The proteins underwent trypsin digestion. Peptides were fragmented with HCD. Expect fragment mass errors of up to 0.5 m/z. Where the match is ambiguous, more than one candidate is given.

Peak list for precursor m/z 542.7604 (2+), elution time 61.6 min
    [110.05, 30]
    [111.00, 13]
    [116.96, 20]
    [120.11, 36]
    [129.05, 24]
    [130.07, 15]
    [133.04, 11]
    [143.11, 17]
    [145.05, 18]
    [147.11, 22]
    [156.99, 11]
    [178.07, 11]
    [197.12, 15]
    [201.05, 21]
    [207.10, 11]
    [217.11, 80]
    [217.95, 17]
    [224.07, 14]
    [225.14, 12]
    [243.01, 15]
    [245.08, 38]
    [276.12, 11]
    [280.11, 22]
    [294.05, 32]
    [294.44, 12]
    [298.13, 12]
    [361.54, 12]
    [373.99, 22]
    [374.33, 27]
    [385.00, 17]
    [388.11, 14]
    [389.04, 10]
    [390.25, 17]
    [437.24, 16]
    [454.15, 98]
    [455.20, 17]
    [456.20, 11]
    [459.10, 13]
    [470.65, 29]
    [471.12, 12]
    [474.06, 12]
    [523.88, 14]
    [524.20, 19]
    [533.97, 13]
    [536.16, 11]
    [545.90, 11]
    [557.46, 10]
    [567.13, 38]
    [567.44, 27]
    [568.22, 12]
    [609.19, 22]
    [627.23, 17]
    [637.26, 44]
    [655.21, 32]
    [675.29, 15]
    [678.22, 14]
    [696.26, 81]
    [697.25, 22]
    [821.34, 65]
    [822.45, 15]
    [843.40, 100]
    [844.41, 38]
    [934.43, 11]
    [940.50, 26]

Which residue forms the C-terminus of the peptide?
That is lysine (K).

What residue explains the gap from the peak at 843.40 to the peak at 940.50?
Gap 97.10: proline (P), residue mass 97.05.

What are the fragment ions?
147.11 is y1 +K; 294.05 is y2 +F; 454.15 is y3 +C[Carbamidomethyl]; 567.13 is y4 +I; 696.26 is y5 +E; 843.40 is y6 +F; 940.50 is y7 +P; 145.05 is b2 +GS; 129.05 is y1-H2O; 276.12 is y2-H2O; 437.24 is y3-NH3; 224.07 is b3-H2O; 116.96 is a2; 533.97 is parent-H2O^2+; 120.11 is imm F; 455.20 is y3 M+1; 697.25 is y5 M+1; 844.41 is y6 M+1

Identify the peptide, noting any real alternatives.
GSPFEIC[Carbamidomethyl]FK (secure)

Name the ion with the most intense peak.
What appears at m/z 843.40 is y6, namely the last 6 residues (FEICFK), charge 1+.

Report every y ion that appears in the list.
y1, y2, y3, y4, y5, y6 and y7.